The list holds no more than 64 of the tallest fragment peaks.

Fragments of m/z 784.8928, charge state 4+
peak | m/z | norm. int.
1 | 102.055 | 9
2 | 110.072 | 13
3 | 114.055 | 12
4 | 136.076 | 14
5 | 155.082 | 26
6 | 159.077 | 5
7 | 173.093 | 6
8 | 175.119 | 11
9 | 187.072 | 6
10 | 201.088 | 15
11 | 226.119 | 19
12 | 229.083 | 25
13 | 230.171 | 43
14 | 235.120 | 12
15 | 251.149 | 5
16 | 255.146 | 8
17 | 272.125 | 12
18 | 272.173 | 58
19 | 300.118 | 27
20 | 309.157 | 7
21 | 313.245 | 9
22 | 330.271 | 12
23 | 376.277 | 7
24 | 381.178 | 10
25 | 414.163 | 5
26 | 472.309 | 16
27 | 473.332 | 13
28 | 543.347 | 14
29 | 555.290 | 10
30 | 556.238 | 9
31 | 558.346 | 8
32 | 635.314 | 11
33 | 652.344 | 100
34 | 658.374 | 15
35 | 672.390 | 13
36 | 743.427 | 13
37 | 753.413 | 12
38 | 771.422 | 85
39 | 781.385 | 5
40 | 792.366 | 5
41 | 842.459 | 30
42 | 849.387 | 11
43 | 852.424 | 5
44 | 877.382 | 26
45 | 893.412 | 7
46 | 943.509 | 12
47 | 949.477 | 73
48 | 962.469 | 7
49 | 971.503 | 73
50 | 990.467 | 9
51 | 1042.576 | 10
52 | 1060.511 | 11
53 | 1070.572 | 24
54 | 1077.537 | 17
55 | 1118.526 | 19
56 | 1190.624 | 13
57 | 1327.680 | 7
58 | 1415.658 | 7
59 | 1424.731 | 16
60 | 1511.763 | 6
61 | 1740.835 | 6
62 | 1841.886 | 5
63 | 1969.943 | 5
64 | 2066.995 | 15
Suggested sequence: [Acetyl]-ADANK[TMT6plex]AEVPGATGGDSPHLQPAEPPGEPR
Certainty: 0.99
Runners-up: none close
Elemental formula: C131[13C]4H211N38[15N]O47 | Intensity explained: 86% | Bonds covered: 23 of 28 | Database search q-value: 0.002 | Protein match: Myelin expression factor 2 (MYEF2, Q9P2K5) | Taxon: Homo sapiens | Observed mass: 3135.542 Da | Order not shown by the fragments: G10-A11, G13-D15, P25-E27
Ions assigned: 102.055 = immonium E, 110.072 = immonium H, 114.055 = b1+, 155.082 = internal PG, 159.077 = internal TG, 173.093 = internal AT, 175.119 = y1+, 187.072 = internal DA, 201.088 = a2+, 226.119 = internal QP, 229.083 = b2+, 230.171 = cleaved tag, 235.120 = internal PH, 251.149 = internal HL, 255.146 = y2-NH3+, 272.125 = a3+, 272.173 = y2+, 300.118 = b3+, 381.178 = internal EPPG, 414.163 = b4+, 472.309 = internal NK[TMT6plex], 543.347 = internal ANK[TMT6plex], 555.290 = y5+, 558.346 = internal K[TMT6plex]AE, 635.314 = y6-NH3+, 652.344 = y6+, 658.374 = internal DANK[TMT6plex], 672.390 = internal NK[TMT6plex]AE, 743.427 = a5+, 753.413 = b5-H2O+, 771.422 = b5+, 781.385 = y7+, 842.459 = b6+, 852.424 = y8+, 943.509 = a7+, 949.477 = y9+, 971.503 = b7+, 1042.576 = a8+, 1060.511 = y10-NH3+, 1070.572 = b8+, 1077.537 = y10+, 1190.624 = y11+, 1327.680 = y12+, 1424.731 = y13+, 1511.763 = y14+, 1740.835 = y17+, 1841.886 = y18+, 1969.943 = y20+, 2066.995 = y21+

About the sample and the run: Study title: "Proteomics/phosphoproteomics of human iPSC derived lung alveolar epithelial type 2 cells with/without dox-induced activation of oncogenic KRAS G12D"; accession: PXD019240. Sample origin: Homo sapiens. Sample details: strain: iPSC line with NKX2-1 GFP and SFTPC tdTomato reporters; material: iPSC-derived alveolar epithelial type 2 cells; genotype: doxycycline-inducible KRAS G12D in AAVS1; extract: whole proteome; tmt mix: doxycycline vs vehicle. Enzymatic digestion was performed using trypsin. The measurements were made on Q Exactive HF-X. Fragment m/z values are singly charged equivalents where a charge could be assigned, and as recorded otherwise.